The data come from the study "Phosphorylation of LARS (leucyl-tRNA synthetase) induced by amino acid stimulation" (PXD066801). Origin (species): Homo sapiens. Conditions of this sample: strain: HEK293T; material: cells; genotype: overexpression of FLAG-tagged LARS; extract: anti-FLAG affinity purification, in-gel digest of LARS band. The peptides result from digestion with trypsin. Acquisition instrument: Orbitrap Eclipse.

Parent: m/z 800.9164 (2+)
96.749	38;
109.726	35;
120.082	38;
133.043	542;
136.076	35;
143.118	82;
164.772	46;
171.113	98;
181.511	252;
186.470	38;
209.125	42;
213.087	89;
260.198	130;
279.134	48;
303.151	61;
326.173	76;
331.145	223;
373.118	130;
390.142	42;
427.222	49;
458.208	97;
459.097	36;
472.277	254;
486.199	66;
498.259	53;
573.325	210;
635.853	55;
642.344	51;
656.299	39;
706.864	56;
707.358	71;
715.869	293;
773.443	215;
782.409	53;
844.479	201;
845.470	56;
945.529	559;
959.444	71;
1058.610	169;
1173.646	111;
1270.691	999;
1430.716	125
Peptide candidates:
  AVC[+57.0215]PDITATVTPDLK, high
PTMs: carbamidomethylation on C3
Elemental formula: C69H117N17O24S
Theoretical neutral mass: 1599.8178 Da
Matched intensity: 83%
Cleavages seen: 10 of 14
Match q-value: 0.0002
Protein match: Phosphoribosylformylglycinamidine synthase (PFAS, O15067)
Species: Homo sapiens
Specificity: one end was not made by the enzyme
Residues the ladder does not order: A1-V2, T9-V10, P12-D13, L14-K15
Peak labels: y12 at 1270.691, y9 at 945.529, imm C(cam) at 133.043, y13++ at 715.869, y4 at 472.277, b3 at 331.145, y7 at 773.443, y5 at 573.325, y8 at 844.479, y10 at 1058.610, internal C[+57.0215]PD at 373.118, y2 at 260.198, y13 at 1430.716, y11 at 1173.646, b2 at 171.113, internal PD at 213.087, a2 at 143.118, internal PDI at 326.173, y13-NH3++ at 707.358, internal C[+57.0215]PDI at 486.199, a3 at 303.151, y13-H2O++ at 706.864, y12++ at 635.853, internal PDITA at 498.259, internal PDIT at 427.222